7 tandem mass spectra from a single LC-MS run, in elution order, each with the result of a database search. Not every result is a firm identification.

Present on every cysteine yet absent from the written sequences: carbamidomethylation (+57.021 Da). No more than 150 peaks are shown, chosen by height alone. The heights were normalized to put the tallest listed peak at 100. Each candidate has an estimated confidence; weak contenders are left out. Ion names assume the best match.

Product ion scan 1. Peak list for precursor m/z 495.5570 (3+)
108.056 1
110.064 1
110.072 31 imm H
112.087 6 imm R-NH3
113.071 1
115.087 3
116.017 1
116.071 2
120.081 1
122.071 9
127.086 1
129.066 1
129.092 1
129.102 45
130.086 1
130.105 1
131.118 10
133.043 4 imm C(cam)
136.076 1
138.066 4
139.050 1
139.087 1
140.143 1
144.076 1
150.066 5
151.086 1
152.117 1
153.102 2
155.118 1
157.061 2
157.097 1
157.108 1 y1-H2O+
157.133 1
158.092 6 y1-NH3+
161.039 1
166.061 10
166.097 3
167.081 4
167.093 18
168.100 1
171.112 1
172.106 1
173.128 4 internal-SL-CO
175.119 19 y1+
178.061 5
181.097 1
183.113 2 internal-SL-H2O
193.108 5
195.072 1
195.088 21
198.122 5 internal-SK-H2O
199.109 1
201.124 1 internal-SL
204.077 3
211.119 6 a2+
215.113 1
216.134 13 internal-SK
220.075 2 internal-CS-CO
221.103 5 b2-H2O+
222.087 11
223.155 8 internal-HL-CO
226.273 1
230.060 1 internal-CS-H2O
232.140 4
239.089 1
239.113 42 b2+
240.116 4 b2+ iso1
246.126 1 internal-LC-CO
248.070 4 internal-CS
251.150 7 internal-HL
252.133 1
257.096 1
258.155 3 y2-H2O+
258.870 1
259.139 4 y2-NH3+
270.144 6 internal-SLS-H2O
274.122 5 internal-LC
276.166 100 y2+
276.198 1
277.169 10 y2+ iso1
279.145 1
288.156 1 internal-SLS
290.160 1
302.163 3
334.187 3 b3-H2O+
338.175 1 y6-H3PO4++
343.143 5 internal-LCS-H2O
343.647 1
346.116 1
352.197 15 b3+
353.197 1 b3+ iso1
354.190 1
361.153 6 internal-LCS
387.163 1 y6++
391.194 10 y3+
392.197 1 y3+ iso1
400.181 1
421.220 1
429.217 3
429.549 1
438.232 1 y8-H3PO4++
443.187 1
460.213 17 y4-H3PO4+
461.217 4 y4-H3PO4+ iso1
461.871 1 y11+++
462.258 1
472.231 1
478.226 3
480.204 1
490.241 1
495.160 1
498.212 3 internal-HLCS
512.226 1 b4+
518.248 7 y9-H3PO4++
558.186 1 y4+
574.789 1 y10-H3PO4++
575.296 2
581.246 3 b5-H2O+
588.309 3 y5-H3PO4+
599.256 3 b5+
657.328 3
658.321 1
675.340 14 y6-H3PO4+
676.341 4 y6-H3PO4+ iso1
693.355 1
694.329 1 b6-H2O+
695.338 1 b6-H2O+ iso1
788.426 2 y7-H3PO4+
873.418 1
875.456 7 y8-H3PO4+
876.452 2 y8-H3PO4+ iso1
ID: THLCSLSKS[+79.9663]DTR
Conf.: 0.75
Competing matches: THLCSLS[+79.9663]KSDTR, 0.20

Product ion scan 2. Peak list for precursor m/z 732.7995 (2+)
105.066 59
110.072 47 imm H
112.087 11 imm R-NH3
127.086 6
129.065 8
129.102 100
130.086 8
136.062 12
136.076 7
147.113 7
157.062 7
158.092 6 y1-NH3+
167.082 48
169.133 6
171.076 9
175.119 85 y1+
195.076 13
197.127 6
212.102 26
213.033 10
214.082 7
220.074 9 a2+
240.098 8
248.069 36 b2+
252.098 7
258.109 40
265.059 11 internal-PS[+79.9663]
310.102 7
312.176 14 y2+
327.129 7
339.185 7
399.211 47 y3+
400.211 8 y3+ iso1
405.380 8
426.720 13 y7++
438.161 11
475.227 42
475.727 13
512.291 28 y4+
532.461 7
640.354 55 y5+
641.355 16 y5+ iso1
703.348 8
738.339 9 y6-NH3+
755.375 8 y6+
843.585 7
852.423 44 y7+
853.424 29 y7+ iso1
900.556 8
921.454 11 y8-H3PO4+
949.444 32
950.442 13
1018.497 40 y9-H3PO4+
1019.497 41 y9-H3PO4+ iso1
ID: SCTPS[+79.9663]PDQISHR
Conf.: 0.99
Mods: phosphorylation on S5; Molecular formula: C55H90N19O24PS; Calculated monoisotopic mass: 1463.5864 Da; Backbone bonds with an ion: 8 of 11

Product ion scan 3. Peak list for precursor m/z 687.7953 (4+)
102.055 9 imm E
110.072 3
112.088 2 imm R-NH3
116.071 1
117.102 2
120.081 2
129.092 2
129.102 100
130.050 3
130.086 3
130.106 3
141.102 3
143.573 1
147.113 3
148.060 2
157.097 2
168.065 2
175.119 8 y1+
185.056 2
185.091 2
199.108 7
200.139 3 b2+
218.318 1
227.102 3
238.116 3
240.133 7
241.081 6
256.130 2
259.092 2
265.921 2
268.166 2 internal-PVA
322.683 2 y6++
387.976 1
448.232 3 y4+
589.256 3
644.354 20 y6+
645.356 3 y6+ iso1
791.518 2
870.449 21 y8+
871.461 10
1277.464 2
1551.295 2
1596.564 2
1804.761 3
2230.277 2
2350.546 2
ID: KAPS[+79.9663]ASDSDSKADS[+79.9663]DGAKPEPVAMAR
Conf.: 0.10
Competing matches: KAPSAS[+79.9663]DSDSKADS[+79.9663]DGAKPEPVAMAR, 0.10; KAPS[+79.9663]ASDSDS[+79.9663]KADSDGAKPEPVAMAR, 0.05; KAPSASDS[+79.9663]DSKADS[+79.9663]DGAKPEPVAMAR, 0.05; none of these, 0.70

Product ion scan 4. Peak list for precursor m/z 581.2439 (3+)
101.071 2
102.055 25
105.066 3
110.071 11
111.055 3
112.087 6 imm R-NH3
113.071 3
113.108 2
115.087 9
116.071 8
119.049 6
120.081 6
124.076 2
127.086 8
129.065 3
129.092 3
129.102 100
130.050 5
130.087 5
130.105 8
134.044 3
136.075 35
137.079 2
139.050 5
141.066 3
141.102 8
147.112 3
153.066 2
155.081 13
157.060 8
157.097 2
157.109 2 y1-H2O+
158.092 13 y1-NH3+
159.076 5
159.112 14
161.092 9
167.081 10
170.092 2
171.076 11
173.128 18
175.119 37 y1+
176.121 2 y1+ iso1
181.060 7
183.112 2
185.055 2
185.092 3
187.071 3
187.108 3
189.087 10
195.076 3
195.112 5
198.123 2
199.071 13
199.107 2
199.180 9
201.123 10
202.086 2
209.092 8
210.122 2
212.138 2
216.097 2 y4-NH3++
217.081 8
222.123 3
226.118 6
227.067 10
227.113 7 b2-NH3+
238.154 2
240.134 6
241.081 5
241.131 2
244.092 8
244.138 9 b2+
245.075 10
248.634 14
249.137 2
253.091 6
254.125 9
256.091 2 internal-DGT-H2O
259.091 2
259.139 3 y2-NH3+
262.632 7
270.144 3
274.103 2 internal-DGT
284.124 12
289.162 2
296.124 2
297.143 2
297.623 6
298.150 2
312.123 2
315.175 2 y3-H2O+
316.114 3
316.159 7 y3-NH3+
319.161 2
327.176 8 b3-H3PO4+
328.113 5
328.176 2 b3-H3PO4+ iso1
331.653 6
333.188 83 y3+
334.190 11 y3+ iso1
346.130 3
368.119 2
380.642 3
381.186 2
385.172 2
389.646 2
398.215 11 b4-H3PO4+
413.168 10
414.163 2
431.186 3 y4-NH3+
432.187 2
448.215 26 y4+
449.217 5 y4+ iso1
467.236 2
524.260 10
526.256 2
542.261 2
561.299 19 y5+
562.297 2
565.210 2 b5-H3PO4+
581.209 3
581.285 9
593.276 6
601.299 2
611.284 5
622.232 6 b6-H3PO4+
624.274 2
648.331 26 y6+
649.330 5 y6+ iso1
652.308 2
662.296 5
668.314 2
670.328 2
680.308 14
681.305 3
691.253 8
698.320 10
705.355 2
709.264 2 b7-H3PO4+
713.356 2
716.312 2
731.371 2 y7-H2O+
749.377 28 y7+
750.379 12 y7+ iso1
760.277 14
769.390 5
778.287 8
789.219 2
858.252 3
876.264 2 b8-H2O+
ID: SRT[+79.9663]AS[+79.9663]GSSVTSLDGTR
Conf.: 0.60
Competing matches: SRT[+79.9663]ASGS[+79.9663]SVTSLDGTR, 0.15; SRT[+79.9663]ASGSS[+79.9663]VTSLDGTR, 0.10; S[+79.9663]RTAS[+79.9663]GSSVTSLDGTR, 0.05

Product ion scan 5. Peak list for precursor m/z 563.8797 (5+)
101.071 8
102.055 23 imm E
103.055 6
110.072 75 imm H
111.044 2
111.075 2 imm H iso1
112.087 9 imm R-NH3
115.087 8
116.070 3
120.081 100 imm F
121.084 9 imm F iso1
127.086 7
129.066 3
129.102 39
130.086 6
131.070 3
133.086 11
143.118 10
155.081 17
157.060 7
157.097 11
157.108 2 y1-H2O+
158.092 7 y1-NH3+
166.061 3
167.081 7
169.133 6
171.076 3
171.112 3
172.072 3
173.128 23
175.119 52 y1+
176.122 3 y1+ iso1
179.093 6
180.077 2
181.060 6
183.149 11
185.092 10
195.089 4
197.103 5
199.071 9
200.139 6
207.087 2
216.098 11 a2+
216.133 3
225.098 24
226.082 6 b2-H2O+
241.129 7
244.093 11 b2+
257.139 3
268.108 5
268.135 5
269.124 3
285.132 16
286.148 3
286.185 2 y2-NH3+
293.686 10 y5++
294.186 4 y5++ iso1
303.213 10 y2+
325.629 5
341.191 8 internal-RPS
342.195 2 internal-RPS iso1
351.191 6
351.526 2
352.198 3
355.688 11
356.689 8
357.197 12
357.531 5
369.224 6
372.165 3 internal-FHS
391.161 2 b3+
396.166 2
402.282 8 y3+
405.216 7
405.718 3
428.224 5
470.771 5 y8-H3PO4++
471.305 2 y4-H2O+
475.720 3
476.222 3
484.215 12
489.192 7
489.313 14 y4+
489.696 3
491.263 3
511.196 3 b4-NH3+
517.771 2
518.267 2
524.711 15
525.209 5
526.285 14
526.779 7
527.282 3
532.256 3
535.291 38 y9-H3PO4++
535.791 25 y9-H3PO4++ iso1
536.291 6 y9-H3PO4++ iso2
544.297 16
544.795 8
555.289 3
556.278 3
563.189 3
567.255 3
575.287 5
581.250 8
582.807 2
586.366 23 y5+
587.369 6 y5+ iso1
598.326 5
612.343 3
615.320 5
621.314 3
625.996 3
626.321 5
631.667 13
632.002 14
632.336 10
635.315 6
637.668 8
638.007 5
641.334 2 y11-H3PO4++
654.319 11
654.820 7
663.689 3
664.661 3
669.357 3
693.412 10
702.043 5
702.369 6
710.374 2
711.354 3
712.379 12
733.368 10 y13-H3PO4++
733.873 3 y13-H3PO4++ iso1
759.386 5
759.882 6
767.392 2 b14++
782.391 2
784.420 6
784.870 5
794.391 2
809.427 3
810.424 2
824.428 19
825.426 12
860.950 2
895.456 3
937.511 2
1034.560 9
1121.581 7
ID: NEFHSPIGLTRPSPDERES[+79.9663]PSVKR
Conf.: 0.40
Competing matches: NEFHS[+79.9663]PIGLTRPSPDERESPSVKR, 0.35; NEFHSPIGLTRPS[+79.9663]PDERESPSVKR, 0.15

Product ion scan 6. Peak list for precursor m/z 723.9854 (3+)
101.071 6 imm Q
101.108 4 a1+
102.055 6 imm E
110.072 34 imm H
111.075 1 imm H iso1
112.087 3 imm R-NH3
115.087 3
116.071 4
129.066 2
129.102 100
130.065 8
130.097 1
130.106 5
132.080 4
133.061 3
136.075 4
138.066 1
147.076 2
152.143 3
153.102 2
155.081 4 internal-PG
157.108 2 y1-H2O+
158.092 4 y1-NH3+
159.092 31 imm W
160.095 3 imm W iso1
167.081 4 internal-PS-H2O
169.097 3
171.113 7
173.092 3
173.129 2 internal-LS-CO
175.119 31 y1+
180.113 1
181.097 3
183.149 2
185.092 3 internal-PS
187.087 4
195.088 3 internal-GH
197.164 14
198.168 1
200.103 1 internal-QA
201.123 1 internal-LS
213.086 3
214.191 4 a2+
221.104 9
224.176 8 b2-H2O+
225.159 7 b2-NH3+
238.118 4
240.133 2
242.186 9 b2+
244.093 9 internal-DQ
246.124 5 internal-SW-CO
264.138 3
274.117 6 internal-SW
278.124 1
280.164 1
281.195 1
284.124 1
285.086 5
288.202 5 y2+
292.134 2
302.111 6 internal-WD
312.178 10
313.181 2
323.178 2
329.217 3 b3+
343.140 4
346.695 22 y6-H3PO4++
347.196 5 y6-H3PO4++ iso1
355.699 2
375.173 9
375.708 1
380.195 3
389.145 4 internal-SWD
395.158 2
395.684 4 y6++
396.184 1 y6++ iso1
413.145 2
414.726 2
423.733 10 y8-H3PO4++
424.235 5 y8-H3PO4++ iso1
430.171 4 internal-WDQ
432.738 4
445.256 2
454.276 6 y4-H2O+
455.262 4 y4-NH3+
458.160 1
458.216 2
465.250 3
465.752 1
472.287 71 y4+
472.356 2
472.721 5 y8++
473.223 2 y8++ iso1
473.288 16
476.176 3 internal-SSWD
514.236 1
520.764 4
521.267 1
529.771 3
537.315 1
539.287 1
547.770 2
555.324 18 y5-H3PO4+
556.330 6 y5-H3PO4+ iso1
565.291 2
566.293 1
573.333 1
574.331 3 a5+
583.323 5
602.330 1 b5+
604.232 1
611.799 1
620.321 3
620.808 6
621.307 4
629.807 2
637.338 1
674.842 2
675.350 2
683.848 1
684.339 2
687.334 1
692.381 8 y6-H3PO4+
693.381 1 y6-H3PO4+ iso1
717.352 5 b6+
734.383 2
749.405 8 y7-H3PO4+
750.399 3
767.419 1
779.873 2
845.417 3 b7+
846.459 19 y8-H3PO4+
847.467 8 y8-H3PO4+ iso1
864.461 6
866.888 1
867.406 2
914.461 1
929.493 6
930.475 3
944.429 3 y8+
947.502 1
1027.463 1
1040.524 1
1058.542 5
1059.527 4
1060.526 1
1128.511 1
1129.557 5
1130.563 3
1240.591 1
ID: KLSSWDQAET[+79.9663]PGHT[+79.9663]PSLR
Conf.: 0.99
Mods: phosphorylation on T10 and phosphorylation on T14; Molecular formula: C87H138N26O35P2; Calculated monoisotopic mass: 2168.9293 Da; Backbone bonds with an ion: 10 of 17

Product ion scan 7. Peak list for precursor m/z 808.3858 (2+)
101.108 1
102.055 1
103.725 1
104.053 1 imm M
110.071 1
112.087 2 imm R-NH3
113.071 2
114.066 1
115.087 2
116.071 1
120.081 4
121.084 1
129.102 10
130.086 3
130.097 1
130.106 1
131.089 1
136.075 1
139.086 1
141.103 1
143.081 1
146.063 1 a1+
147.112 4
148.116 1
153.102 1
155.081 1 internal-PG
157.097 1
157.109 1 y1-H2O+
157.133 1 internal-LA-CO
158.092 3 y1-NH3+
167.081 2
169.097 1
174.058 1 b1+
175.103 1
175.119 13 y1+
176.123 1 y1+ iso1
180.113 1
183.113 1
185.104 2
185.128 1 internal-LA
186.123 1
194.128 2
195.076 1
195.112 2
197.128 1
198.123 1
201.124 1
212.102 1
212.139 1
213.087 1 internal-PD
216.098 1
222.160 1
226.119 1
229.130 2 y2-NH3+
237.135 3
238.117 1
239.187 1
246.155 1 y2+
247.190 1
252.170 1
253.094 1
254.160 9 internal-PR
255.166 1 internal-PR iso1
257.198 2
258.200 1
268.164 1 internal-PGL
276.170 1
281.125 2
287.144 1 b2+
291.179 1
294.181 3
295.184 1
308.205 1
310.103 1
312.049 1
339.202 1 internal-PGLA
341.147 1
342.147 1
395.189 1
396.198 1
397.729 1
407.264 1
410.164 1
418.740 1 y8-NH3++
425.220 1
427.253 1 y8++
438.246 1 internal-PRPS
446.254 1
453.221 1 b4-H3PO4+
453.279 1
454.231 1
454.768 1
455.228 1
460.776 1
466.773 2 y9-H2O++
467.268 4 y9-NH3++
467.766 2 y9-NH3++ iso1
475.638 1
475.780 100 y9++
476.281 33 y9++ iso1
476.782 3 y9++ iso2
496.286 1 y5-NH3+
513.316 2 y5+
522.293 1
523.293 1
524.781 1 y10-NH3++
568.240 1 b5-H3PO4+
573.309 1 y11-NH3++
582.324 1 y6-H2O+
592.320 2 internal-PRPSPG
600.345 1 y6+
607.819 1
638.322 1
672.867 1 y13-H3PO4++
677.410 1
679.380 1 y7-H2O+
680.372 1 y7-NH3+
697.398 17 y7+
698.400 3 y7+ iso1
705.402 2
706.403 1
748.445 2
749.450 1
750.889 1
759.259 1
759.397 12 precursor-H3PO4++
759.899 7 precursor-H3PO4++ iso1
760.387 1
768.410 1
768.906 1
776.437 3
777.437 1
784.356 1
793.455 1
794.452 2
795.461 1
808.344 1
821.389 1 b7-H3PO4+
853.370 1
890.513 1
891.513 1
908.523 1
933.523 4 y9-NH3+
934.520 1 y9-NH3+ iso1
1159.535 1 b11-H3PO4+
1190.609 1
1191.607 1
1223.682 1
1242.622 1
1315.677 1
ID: [+42.0106]-MIS[+79.9663]PDPRPSPGLAR
Conf.: 0.90
Mods: acetylation on the N-terminus and phosphorylation on S3; Molecular formula: C66H111N20O23PS; Calculated monoisotopic mass: 1614.7589 Da; Backbone bonds with an ion: 9 of 13

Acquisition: The origin of the sample is Homo sapiens. Phosphoproteomics of human multiple myeloma cell lines to study RAS-related signaling. Here two lines, MM.1S and AMO-1, are profiled in three biological replicates each, label-free. Protein cleavage by trypsin. Instrument used: Q Exactive Plus. Fragmentation used: HCD.